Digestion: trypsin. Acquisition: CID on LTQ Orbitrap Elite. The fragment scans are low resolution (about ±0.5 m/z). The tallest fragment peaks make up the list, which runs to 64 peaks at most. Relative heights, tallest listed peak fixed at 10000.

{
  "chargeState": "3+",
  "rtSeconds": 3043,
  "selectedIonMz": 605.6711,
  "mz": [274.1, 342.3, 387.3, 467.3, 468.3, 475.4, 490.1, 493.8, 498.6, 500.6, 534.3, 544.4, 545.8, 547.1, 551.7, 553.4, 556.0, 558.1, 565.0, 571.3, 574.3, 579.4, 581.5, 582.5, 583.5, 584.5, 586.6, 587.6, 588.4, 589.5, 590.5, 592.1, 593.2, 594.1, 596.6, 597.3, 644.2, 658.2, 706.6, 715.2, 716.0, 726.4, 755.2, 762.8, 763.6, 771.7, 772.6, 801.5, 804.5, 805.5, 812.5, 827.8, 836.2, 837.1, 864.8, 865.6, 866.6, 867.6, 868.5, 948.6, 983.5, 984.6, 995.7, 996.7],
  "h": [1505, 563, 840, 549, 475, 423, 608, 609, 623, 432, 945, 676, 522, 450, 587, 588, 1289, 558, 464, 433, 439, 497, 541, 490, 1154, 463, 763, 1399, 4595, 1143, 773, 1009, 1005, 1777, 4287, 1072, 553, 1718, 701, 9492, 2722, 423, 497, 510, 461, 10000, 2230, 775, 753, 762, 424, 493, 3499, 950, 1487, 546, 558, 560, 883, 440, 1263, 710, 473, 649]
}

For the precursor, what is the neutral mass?
Result 1813.991 Da; calc: (m/z − 1.00728) × 3.

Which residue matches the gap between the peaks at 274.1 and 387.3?
The residue matching the gap of 113.2 is leucine or isoleucine (L/I), residue mass 113.1.

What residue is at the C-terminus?
Lysine, K.

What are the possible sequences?
SGEINLNTGKNVIQLSK, 0.99

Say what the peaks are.
274.1 → b3
387.3 → b4
475.4 → y4
544.4 → y10++
556.0 → b11-H2O++
565.0 → b11++
588.4 → y5
589.5 → y5 M+1
597.3 → b6-NH3
658.2 → y12++
715.2 → y13++
771.7 → y14++
801.5 → y7
836.2 → y15++
864.8 → y16++
868.5 → b9-H2O

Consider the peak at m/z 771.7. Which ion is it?
m/z 771.7, ion y14++, the last 14 residues (INLNTGKNVIQLSK), charge 2+.